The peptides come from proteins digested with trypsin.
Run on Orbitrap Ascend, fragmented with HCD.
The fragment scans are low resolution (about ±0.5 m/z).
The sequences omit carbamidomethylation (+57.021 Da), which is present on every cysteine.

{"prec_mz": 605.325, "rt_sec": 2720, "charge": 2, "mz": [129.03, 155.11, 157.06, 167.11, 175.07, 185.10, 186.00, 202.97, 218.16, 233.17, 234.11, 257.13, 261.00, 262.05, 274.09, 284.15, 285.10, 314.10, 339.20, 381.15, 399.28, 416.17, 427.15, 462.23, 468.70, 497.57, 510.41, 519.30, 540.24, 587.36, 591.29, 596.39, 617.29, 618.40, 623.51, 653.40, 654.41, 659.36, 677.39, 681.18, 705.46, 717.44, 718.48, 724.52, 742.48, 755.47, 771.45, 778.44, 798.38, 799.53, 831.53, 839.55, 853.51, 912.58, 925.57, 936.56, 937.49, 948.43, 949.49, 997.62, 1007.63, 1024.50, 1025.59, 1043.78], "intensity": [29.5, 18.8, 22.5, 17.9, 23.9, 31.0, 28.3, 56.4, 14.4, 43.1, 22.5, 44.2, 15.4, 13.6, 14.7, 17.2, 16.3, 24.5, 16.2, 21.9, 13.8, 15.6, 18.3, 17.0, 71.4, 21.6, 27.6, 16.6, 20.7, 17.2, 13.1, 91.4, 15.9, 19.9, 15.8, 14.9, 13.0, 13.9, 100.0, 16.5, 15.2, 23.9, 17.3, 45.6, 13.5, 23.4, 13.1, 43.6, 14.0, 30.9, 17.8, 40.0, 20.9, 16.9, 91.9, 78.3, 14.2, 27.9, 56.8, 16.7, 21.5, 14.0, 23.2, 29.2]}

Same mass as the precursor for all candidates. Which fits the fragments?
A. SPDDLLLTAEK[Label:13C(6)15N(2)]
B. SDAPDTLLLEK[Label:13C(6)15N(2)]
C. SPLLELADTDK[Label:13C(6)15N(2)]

B
Looking at matched b and y ions, we get 5 for A, 12 for B and 9 for C.

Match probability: 0.99
Fragment annotation: 596.39 prec-H2O++ | 936.56 y(8) | 468.70 y(8)++ | 202.97 b(2) | 724.52 y(6) | 839.55 y(7) | 185.10 b(2)-H2O | 510.41 y(4) | 175.07 a(2) | 1007.63 y(9) | 155.11 y(1) | 587.36 b(6) | 284.15 y(2) | 623.51 y(5) | 274.09 b(3) | 937.49 y(8) isotope